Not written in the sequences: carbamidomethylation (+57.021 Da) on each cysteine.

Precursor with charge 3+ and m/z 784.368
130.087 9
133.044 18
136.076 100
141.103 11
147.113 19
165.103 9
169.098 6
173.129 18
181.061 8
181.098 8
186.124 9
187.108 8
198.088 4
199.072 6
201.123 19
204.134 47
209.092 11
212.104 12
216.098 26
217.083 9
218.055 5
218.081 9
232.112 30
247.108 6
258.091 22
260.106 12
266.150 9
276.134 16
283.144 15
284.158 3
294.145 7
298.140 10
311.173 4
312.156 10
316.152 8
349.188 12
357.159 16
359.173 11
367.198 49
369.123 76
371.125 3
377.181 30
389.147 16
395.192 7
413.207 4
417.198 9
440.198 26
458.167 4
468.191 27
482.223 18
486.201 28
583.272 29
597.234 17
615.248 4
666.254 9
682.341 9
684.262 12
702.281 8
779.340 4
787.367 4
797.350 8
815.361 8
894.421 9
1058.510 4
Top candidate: EPCVESLVSQYFQTVTDYGK with an M+1 precursor
Confidence: 0.85
Not ruled out: something unlisted (prob. 0.15)
PTMs: only the fixed ones; Chemical formula: C104H156N24O36S; Calculated monoisotopic mass: 2349.0835 Da; From protein: Apolipoprotein A-II (APOA2, P02652); Location: 27-46; Organism: Homo sapiens; Order not fixed by the main ion series: E1-V4, V8-Y11, F12-T14
Peak identities:
m/z 130.087: y1-NH3+
m/z 133.044: imm(C(cam))
m/z 136.076: imm(Y)
m/z 147.113: y1+
m/z 173.129: int. SL-CO
m/z 186.124: y2-H2O+
m/z 187.108: y2-NH3+
m/z 198.088: int. SQ-H2O
m/z 199.072: int. ES-H2O
m/z 201.123: int. SL
m/z 204.134: y2+
m/z 209.092: b2-H2O+
m/z 216.098: int. SQ
m/z 217.083: int. ES
m/z 232.112: int. CV-CO
m/z 258.091: int. PC
m/z 260.106: int. CV
m/z 276.134: int. FQ
m/z 298.140: int. VES-H2O
m/z 316.152: int. VES
m/z 349.188: y3-H2O+
m/z 357.159: int. PCV
m/z 359.173: int. FQT-H2O
m/z 367.198: y3+
m/z 369.123: b3-H2O+
m/z 377.181: int. FQT
m/z 389.147: int. CVE
m/z 417.198: int. TVTD
m/z 468.191: b4-H2O+
m/z 482.223: y4+
m/z 486.201: b4+
m/z 583.272: y5+
m/z 597.234: b5-H2O+
m/z 615.248: b5+
m/z 682.341: y6+
m/z 684.262: b6-H2O+
m/z 702.281: b6+
m/z 787.367: a7+
m/z 797.350: b7-H2O+
m/z 815.361: b7+
m/z 894.421: y8-NH3+
m/z 1058.510: y9+

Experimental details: The biological material was derived from Homo sapiens. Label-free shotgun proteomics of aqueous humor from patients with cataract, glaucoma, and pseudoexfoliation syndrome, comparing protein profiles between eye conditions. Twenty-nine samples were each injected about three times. The sample: material: aqueous humor; method: label-free shotgun LC-MS/MS, Q Exactive. Cleavage enzyme: trypsin. Which fragmentation method? HCD.